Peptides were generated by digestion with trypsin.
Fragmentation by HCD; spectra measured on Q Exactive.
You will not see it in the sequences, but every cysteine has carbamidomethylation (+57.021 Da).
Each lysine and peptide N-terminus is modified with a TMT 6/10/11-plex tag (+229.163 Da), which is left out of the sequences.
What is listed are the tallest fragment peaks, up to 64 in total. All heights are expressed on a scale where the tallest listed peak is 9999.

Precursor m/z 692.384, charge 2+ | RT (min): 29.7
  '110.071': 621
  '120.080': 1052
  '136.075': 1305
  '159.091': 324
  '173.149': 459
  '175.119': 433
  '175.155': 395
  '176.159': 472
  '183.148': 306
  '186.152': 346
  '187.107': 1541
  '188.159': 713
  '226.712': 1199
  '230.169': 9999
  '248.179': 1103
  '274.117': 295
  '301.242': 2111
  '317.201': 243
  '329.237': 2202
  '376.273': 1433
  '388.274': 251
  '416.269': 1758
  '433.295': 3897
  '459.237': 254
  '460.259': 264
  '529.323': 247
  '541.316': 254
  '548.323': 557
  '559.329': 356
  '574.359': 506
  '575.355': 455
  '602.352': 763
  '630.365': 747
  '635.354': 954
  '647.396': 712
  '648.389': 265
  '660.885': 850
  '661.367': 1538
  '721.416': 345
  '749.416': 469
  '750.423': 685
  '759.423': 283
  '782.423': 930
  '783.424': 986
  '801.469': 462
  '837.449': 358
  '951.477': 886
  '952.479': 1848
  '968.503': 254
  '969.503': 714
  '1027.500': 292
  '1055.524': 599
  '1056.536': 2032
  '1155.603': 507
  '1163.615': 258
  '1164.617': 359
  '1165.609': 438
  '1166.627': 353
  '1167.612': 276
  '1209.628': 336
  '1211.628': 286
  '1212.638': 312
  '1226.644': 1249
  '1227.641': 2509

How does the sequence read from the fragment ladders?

With m/z 692.384 and charge 2+, the precursor has a neutral mass of 1382.753 Da.

y ions in order from the C-terminus, measured from water plus a proton (19.018):
y1 376.273: +357.255 = K(+229.16)
y2 433.295: +57.022 = G
y3 548.323: +115.028 = D
y4 635.354: +87.031 = S
y5 782.423: +147.069 = F
y6 968.503: +186.080 = W
y7 1055.524: +87.021 = S
The last y ion falls 328.24 short of MH+, which corresponds to V with the terminal +229.16

b series, read from the N-terminus, beginning at a proton (1.007):
b1 329.237: +328.230 = V with the terminal +229.16
b2 416.269: +87.032 = S
b3 602.352: +186.083 = W
b4 749.416: +147.064 = F
b6 951.477: +202.061 = possibly A + M, or D + S (order not shown)
Whole peptide (MH+, less water) minus the last b ion: 414.27 = possibly G + K(+229.16) (order not shown)

Match = VSWFSDGK, mass (calc.) = 1382.760 Da.

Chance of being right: 0.99
Assignments: imm(F) 120.080; imm(W) 159.091; cleaved tag 230.169; a1 301.242; b1 329.237; y1 376.273; a2 388.274; b2 416.269; y2 433.295; y3 548.323; a3 574.359; b3 602.352; y4 635.354; a4 721.416; b4 749.416; y5 782.423; b6 951.477; y6 968.503; y7 1055.524